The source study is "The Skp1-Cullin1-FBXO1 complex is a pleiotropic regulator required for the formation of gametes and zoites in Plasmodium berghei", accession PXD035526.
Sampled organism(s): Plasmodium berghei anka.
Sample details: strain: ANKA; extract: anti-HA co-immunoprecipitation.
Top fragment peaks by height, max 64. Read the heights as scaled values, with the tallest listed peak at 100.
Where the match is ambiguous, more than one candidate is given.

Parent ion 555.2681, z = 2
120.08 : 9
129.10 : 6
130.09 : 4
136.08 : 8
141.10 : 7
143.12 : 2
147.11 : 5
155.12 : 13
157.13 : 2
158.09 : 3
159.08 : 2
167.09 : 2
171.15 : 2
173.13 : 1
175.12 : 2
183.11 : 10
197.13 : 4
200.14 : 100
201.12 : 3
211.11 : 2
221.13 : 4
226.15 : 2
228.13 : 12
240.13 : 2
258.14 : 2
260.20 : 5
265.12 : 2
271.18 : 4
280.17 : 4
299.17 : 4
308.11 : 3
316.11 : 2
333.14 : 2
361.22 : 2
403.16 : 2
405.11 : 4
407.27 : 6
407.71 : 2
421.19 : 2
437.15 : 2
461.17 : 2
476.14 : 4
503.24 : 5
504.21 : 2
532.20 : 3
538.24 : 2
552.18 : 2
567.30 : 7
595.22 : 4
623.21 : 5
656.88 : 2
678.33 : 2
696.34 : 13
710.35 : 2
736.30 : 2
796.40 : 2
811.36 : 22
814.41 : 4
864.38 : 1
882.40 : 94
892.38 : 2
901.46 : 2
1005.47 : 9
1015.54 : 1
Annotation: y1 (147.11), y2 (260.20), y3 (407.27), y4 (567.30), y5 (696.34), y6 (811.36), y7 (882.40), b2 (228.13), b3 (299.17), y1-H2O (129.10), y1-NH3 (130.09), y5-H2O (678.33), y7-H2O (864.38), b2-NH3 (211.11), a2 (200.14), a3 (271.18), int C(+57.02)F (308.11), int ADE (316.11), int DEC(+57.02) (405.11), int C(+57.02)FL (421.19), int EC(+57.02)F (437.15), int ADEC(+57.02) (476.14), int DEC(+57.02)F (552.18), immonium F (120.08)
Match: NIADEC(+57.02)FLK
Assignment confidence: firm, 99%
Chemical formula: C48H76N12O16S | Theoretical neutral mass: 1108.5223 Da | Precursor error: -0.6 ppm | Measured neutral mass: 1108.522 Da | Stretches of unproven order: N1-I2